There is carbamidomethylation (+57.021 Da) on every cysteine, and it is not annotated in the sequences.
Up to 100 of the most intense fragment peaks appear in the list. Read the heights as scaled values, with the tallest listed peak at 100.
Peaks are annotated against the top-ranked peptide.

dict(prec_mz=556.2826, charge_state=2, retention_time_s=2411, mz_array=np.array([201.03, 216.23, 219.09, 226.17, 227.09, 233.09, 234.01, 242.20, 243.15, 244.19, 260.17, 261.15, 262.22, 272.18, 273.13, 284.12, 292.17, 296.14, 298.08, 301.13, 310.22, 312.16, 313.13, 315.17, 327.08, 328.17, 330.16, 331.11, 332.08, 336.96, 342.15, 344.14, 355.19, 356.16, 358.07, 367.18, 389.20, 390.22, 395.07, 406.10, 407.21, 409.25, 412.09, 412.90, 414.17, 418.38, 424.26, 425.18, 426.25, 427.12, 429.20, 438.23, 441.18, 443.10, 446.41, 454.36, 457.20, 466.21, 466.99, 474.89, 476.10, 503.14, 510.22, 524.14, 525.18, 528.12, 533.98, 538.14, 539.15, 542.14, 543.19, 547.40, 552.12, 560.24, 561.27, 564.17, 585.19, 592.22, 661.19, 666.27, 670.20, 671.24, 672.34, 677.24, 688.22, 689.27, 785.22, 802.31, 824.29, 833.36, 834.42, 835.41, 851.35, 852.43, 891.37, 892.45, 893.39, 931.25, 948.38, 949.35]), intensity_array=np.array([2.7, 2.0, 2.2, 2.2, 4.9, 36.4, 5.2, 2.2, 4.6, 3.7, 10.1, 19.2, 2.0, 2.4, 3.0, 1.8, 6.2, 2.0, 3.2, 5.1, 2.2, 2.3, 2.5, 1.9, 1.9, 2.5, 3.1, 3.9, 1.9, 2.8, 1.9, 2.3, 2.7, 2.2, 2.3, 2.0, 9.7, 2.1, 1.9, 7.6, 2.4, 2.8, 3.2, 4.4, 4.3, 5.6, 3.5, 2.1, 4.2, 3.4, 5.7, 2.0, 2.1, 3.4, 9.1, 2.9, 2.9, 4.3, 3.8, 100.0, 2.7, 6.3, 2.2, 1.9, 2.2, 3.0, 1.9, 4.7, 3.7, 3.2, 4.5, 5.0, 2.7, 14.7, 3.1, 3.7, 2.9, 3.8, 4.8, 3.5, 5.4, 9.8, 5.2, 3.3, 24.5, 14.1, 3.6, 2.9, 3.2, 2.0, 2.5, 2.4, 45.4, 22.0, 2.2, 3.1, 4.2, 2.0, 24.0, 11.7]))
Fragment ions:
a2 233.09
y2 260.17
b2 261.15
b3-H2O 406.10
b3-H2O isotope 407.21
b3 424.26
y3 446.41
y7²⁺ 474.89
b4 552.12
y4 560.24
y4 isotope 561.27
b5 666.27
y5-NH3 671.24
y5-NH3 isotope 672.34
y5 688.22
y5 isotope 689.27
y6 851.35
y7 or b7-NH3 948.38
Hits: {"YPYQNWLK": 0.99}
Mods: none; Elemental formula: C55H74N12O13; Calculated mass: 1110.5498 Da; Cleavages seen: 6 of 7; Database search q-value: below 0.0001; Neutral mass: 1110.551 Da; Residues the ladder does not order: L7-K8

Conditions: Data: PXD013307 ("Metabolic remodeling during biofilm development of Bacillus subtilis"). Taxonomy: Bacillus subtilis subsp. subtilis NCIB 3610 = ATCC 6051 = DSM 10. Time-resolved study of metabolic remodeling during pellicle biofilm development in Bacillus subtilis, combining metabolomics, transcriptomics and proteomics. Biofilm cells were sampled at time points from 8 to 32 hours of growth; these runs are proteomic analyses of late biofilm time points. Sample conditions: strain: NCIB 3610; material: pellicle biofilm cells; time: 28 h. Enzymatic digestion was performed using trypsin. The fragmentation method was HCD. The fragment scans are low resolution (about ±0.5 m/z).